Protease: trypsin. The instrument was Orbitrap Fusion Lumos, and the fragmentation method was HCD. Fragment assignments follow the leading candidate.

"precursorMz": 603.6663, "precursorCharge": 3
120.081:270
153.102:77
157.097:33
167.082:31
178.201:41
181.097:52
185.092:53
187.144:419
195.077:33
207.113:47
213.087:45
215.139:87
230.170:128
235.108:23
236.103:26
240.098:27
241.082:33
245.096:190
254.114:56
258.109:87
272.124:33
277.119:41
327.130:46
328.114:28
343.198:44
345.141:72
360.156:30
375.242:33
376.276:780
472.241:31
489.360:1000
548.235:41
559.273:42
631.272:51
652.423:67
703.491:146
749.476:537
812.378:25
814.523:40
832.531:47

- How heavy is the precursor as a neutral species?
  In daltons, 1807.977, from (m/z − 1.00728) × 3.

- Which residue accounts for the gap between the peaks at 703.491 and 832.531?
  Observed difference: 129.040. Matching residue: glutamate (E). Residue mass: 129.043.

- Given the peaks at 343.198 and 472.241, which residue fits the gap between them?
  A difference of 129.043 is observed; it matches glutamate (E), residue mass 129.043.

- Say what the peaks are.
  120.081 Imm-F, 157.097 int. SP-CO, 167.082 int. SP-H2O, 185.092 int. SP, 187.144 a2, 207.113 int. SF-CO, 215.139 b2, 230.170 tag ion, 235.108 int. SF, 240.098 int. QE-H2O, 254.114 int. SPS-H2O, 258.109 int. QE, 272.124 int. SPS, 277.119 int. FE, 327.130 int. QES-H2O, 343.198 b3, 345.141 int. QES, 376.276 y1, 472.241 b4, 489.360 y2, 548.235 int. PSSFE, 559.273 b5, 703.491 y4, 812.378 b8-H2O, 814.523 y5-H2O, 832.531 y5

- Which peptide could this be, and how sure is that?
  TIQESPSSFETLLK(tmt)
Estimated confidence: 99%